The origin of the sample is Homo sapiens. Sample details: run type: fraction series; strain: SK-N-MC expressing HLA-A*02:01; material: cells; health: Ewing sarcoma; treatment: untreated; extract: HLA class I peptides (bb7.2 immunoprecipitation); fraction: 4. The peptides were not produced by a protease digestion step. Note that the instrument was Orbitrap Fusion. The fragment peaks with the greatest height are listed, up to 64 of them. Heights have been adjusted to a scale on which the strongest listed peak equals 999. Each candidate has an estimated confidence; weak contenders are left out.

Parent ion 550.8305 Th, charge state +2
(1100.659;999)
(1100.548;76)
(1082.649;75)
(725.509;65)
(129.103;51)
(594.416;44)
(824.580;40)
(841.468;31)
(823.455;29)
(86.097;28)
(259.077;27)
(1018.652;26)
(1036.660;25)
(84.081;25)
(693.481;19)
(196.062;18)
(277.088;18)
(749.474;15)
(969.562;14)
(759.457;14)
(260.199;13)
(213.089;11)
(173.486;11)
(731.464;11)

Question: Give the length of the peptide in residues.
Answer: Its length is 9 residues.

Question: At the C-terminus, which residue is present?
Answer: Leucine or isoleucine (L/I)

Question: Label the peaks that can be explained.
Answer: 260.199 = y(2)+, 725.509 = y(6)+, 824.580 = y(7)+, 277.088 = b(2)+, 841.468 = b(7)+, 969.562 = b(8)+, 213.089 = b(2)-CH4SO+, 259.077 = b(2)-H2O+, 823.455 = b(7)-H2O+, 1100.659 = p+, 84.081 = imm. K-NH3, 86.097 = imm. L/I

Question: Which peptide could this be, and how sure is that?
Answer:
- EM[Oxidation]VPRLVKL (confidence 99%)

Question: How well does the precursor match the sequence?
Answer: The m/z calculates to 550.8285, so the error is +3.7 ppm.

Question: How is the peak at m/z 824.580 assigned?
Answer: The peak at m/z 824.580 belongs to y(7)+, i.e. the last 7 residues (VPRLVKL), charge 1+.

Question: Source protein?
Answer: Protein RCC2 (RCC2, Q9P258), residues 370 to 378.

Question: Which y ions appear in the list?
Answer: y2, y6 and y7.